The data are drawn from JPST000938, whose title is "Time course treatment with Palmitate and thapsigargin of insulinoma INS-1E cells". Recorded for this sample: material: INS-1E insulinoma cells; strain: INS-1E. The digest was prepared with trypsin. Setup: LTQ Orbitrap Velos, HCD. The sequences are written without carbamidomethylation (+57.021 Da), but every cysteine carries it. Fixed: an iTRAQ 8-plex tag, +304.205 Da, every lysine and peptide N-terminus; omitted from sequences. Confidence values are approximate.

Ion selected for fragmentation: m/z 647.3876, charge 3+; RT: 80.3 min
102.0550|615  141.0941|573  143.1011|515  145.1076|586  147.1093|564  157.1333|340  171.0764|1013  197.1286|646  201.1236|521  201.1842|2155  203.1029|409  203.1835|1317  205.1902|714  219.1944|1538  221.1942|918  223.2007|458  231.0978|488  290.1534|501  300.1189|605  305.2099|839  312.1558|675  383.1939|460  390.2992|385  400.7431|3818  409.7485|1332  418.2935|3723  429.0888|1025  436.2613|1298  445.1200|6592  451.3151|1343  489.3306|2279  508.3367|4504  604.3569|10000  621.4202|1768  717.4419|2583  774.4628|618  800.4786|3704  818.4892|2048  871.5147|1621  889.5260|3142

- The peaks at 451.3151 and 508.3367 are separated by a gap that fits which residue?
  Between the peaks lies a gap of 57.0216, matching glycine (G), for which the residue mass is 57.0215.

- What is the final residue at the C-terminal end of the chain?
  Residue: lysine (K).

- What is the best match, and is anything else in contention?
  LADITAISTELGK, 99%

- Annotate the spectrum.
  604.3569 → b3
508.3367 → y2
418.2935 → b1
800.4786 → b5-H2O
889.5260 → b6
717.4419 → b4
489.3306 → b2
818.4892 → b5
621.4202 → y3
871.5147 → b6-H2O
451.3151 → y1
305.2099 → cleaved tag
102.0550 → E immonium
201.1236 → int IS
231.0978 → int TE
203.1029 → int TE-CO
390.2992 → a1

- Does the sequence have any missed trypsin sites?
  None were missed.

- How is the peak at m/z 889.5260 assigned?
  The peak at m/z 889.5260 is b6: the first 6 residues (LADITA), charge 1+.

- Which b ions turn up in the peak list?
  b1, b2, b3, b4, b5 and b6.

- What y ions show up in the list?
  y1, y2 and y3.